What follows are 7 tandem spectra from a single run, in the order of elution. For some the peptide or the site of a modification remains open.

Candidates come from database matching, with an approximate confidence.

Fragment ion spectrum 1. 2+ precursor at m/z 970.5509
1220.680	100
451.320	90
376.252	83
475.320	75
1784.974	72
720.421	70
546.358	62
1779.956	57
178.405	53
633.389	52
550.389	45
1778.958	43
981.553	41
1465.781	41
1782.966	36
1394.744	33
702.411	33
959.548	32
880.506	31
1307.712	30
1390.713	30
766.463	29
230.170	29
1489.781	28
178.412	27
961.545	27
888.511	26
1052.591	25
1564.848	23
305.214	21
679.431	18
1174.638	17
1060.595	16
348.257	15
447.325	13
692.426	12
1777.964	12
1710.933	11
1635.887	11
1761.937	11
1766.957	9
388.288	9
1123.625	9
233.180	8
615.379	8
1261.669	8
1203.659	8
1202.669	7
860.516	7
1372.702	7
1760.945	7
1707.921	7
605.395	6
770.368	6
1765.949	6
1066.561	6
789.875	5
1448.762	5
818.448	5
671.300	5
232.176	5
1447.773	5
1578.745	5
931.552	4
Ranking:
#1 (+304.21)-AVASSPAATNSEVK(+304.21) (high)
Formula: C71[13C]14H144N18[15N]4O28; Intensity explained: 73%; Bonds covered: 13 of 13; Source protein: Calmodulin-regulated spectrin-associated protein 3 (CAMSAP3, Q9P1Y5); Residues: 550-563; Residues whose order the peaks leave open: none
Assigned peaks: y1 = 451.32, y2 = 550.39, y3 = 679.43, y4 = 766.46, y5 = 880.51, y6 = 981.55, y7 = 1052.59, y8 = 1123.63, y9 = 1220.68, y10 = 1307.71, y11 = 1394.74, y12 = 1465.78, y13 = 1564.85, b1 = 376.25, b2 = 475.32, b3 = 546.36, b4 = 633.39, b5 = 720.42, b7 = 888.51, b8 = 959.55, b9 = 1060.60, b10 = 1174.64, b11 = 1261.67, b12 = 1390.71, b13 = 1489.78, y9-H2O = 1202.67, y9-NH3 = 1203.66, y12-H2O = 1447.77, y12-NH3 = 1448.76, b4-H2O = 615.38, b5-H2O = 702.41, b12-H2O = 1372.70, a1 = 348.26, a2 = 447.33, a4 = 605.40, a5 = 692.43, a7 = 860.52, a8 = 931.55, p-H2O 2+ = 961.55, tag ion = 305.21

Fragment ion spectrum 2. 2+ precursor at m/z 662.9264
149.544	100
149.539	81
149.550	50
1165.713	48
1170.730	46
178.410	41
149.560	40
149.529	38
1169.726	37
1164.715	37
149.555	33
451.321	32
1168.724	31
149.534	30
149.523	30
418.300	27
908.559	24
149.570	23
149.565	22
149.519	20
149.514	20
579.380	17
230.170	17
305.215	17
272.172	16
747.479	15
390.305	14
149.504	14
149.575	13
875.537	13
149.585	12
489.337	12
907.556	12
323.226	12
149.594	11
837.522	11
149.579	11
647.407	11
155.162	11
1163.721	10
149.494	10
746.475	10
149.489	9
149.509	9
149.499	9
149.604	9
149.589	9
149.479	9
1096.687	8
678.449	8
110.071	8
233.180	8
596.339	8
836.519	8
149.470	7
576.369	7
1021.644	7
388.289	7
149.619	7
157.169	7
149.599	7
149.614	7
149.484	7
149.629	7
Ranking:
#1 (+304.21)-IASAVQK(+304.21) (medium)
#2 (+304.21)-LASAVQK(+304.21) (very low)
These differ only by I and L, which have the same mass.
Assigned peaks, taking the likeliest candidate: y1 = 451.32, y2 = 579.38, y3 = 678.45, y5 = 836.52, y6 = 907.56, b1 = 418.30, b2 = 489.34, b3 = 576.37, b4 = 647.41, b5 = 746.48, a1 = 390.31, tag ion = 305.22

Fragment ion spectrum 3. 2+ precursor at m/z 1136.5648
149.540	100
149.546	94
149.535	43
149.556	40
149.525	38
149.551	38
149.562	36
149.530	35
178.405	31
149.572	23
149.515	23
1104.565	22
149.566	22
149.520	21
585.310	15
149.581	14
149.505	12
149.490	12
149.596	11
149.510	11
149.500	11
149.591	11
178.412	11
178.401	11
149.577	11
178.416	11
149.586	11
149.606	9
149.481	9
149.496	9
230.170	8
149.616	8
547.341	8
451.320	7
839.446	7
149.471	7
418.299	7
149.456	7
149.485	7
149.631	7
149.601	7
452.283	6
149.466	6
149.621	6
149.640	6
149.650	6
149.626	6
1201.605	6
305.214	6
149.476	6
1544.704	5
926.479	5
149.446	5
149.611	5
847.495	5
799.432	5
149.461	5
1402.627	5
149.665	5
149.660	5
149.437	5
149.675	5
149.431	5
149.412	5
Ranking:
#1 (+304.21)-LEYESFQC(+57.02)GQQM(+15.99)K(+304.21) (fairly high)
Formula: C86[13C]14H156N20[15N]4O31S2; Intensity explained: 8%; Bonds covered: 6 of 12; Source protein: Protein GOLM2 (GOLM2, Q6P4E1); Residues: 158-170; Residues whose order the peaks leave open: Y3-E4, F6-Q7, C8-M12
Assigned peaks: y1 = 451.32, b1 = 418.30, b2 = 547.34, b4 = 839.45, b5 = 926.48, b7 = 1201.61, y5-CH4SO = 847.50, y10-H2O = 1544.70, p-CH4SO 2+ = 1104.57, tag ion = 305.21

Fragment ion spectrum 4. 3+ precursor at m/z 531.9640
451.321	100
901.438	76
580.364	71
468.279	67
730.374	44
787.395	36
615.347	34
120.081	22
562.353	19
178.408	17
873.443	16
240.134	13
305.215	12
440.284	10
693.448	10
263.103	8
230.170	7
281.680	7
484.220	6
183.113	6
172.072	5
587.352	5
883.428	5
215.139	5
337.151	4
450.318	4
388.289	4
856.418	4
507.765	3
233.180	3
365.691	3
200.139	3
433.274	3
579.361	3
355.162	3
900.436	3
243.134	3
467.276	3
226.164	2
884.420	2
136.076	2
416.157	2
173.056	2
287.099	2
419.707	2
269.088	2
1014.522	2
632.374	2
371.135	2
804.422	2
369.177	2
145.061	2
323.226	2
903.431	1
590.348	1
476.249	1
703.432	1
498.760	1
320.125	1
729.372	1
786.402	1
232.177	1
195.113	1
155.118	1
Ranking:
#1 (+304.21)-YFDGNLEK(+304.21) (high)
Formula: C61[13C]14H114N12[15N]4O21; Intensity explained: 83%; Bonds covered: 7 of 7; Source protein: E3 ubiquitin-protein ligase ARIH1 (ARIH1, Q9Y4X5); Residues: 149-156; Residues whose order the peaks leave open: none
Assigned peaks: y1 = 451.32, y1 2+ = 226.16, y2 = 580.36, y3 = 693.45, b1 = 468.28, b2 = 615.35, b3 = 730.37, b4 = 787.40, b5 = 901.44, b6 = 1014.52, y2-H2O = 562.35, y2-H2O 2+ = 281.68, b5-H2O = 883.43, b5-NH3 = 884.42, a1 = 440.28, a2 = 587.35, a5 = 873.44, int DG-CO = 145.06, int GN = 172.07, int DG = 173.06, int LE-CO = 215.14, int LE = 243.13, int FD = 263.10, int DGN = 287.10, int FDG = 320.13, imm(F) = 120.08, imm(Y) = 136.08, tag ion = 305.22

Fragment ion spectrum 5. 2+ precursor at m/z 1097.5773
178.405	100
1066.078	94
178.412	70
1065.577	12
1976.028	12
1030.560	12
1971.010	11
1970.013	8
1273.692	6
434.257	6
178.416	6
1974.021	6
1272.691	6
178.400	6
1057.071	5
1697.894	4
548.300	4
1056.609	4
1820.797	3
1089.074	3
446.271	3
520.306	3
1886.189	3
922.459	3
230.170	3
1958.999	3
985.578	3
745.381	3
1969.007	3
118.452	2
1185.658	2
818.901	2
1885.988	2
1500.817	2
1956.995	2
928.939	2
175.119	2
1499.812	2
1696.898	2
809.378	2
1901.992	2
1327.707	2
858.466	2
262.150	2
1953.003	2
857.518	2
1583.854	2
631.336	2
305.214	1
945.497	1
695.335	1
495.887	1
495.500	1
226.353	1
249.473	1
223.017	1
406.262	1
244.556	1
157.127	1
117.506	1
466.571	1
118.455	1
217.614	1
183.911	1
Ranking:
#1 (+304.21)-ENM(+15.99)NLSEAQVQALALSR (fairly high)
Formula: C85[13C]7H157N25[15N]2O32S; Intensity explained: 18%; Bonds covered: 12 of 16; Source protein: Transcriptional regulator ATRX (ATRX, P46100); Residues: 2360-2376; Residues whose order the peaks leave open: V10-L13, A14-L15
Assigned peaks: y1 = 175.12, y2 = 262.15, y4 = 446.27, y8 = 857.52, y9 = 985.58, y10 = 1056.61, y11 = 1185.66, y12 = 1272.69, y14 = 1499.81, b1 = 434.26, b2 = 548.30, b3 = 695.34, b4 = 809.38, b5 = 922.46, y16-CH4SO = 1696.90, b3-CH4SO = 631.34, b4-CH4SO = 745.38, b5-CH4SO = 858.47, b6-CH4SO = 945.50, a1 = 406.26, a2 = 520.31, p-CH4SO 2+ = 1065.58, tag ion = 305.21, y12 isotope = 1273.69, y14 isotope = 1500.82, y16-CH4SO isotope = 1697.89

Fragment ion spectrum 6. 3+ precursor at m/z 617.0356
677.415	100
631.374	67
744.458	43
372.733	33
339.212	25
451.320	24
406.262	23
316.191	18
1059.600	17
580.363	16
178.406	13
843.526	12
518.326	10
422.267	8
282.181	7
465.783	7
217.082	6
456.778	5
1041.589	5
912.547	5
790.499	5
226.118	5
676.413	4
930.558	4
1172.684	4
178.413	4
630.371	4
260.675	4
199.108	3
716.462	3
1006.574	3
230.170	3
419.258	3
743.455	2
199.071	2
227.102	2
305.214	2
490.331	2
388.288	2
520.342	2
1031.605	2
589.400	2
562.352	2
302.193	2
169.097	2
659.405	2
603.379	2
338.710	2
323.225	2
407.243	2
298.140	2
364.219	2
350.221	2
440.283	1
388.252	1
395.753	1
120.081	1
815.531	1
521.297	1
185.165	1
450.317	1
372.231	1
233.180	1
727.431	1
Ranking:
#1 (+304.21)-TPQLVSEIPEK(+304.21) (high)
Formula: C71[13C]14H143N15[15N]4O25; Intensity explained: 71%; Bonds covered: 9 of 10; Source protein: X-linked retinitis pigmentosa GTPase regulator (RPGR, Q92834); Residues: 234-244; Residues whose order the peaks leave open: P2-Q3
Assigned peaks: y1 = 451.32, y2 = 580.36, y3 = 677.42, y3 2+ = 339.21, y4 = 790.50, y4 2+ = 395.75, y6 = 1006.57, b1 = 406.26, b3 = 631.37, b4 = 744.46, b5 = 843.53, b6 = 930.56, b7 = 1059.60, b8 = 1172.68, y2-H2O = 562.35, y3-H2O = 659.41, b4-NH3 = 727.43, b6-H2O = 912.55, b7-H2O = 1041.59, a3 = 603.38, a4 = 716.46, a5 = 815.53, a7 = 1031.61, int SE-H2O = 199.07, int PE-CO = 199.11, int SE = 217.08, int PQ = 226.12, int PE = 227.10, tag ion = 305.21

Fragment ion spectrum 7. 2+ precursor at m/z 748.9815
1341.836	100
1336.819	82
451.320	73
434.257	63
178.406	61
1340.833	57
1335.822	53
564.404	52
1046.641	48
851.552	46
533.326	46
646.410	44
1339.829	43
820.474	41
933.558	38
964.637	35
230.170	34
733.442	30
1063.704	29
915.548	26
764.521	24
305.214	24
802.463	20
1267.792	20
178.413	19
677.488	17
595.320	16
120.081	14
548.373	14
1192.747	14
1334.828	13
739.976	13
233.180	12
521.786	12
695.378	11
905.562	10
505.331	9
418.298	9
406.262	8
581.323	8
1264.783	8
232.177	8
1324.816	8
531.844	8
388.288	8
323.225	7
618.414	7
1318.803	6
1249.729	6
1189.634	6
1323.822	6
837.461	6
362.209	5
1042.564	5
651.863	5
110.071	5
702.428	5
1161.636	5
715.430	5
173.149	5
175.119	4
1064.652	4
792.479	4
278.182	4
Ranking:
#1 (+304.21)-EVLSSILK(+304.21) (high)
Formula: C56[13C]14H123N11[15N]4O19; Intensity explained: 50%; Bonds covered: 7 of 7; Source protein: Protein virilizer homolog (VIRMA, Q69YN4); Residues: 1097-1104; Residues whose order the peaks leave open: none
Assigned peaks: y1 = 451.32, y2 = 564.40, y3 = 677.49, y4 = 764.52, y5 = 851.55, y6 = 964.64, y7 = 1063.70, b1 = 434.26, b2 = 533.33, b3 = 646.41, b4 = 733.44, b5 = 820.47, b6 = 933.56, b7 = 1046.64, b4-H2O = 715.43, b5-H2O = 802.46, b6-H2O = 915.55, a1 = 406.26, a2 = 505.33, a3 = 618.41, a5 = 792.48, a6 = 905.56, p-H2O 2+ = 739.98, tag ion = 305.21

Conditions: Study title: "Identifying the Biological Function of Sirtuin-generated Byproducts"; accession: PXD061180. Taxonomy: Homo sapiens. Recorded for this sample: strain: HCT116; material: cell lysate; extract: soluble fraction after 48-58 °C heat gradient; multiplexed treatments: water control, O-acetyl-ADP-ribose, ADP-ribose, nicotinamide, NAD, AMP (1 mM each). Digested with trypsin. The instrument in this experiment was Orbitrap Fusion Lumos; ions were fragmented by HCD.